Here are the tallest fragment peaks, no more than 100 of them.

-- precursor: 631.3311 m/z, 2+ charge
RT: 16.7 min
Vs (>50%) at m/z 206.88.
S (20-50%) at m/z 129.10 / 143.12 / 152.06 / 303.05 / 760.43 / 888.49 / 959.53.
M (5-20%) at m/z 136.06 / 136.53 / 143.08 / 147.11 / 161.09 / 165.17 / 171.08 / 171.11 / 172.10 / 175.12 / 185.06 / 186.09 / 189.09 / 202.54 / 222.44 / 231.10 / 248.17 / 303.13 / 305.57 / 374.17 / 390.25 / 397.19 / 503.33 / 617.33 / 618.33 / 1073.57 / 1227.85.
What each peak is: {"147.11": "y1+", "390.25": "y3+", "503.33": "y4+", "760.43": "y6+", "888.49": "y7+", "959.53": "y8+", "1073.57": "y9+", "189.09": "b2+", "303.13": "b3+", "374.17": "b4+", "129.10": "y1-H2O+", "171.08": "b2-H2O+", "161.09": "a2+"}
Potential peptides:
1. STNAQQELRSK (99%)
Modifications: none | Elemental formula: C50H88N18O20 | Intensity explained: 42% | Protein match: Myosin-14 (MYH14, Q7Z406) | Residues: 1178-1188 | Organism: Homo sapiens | Precursor neutral mass: 1260.648 Da | Termini: one end was not made by the enzyme

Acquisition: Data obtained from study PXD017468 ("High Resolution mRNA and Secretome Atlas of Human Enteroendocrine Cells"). The sample comes from Homo sapiens. Recorded for this sample: material: organoid conditioned medium; treatment: forskolin; dose: 10 µM; time: 24 h secretion after 5 days differentiation; extract: 10 kDa filtrate, endogenous peptides. Protein digestion was performed with trypsin. The instrument was Q Exactive HF, and the fragmentation method was HCD.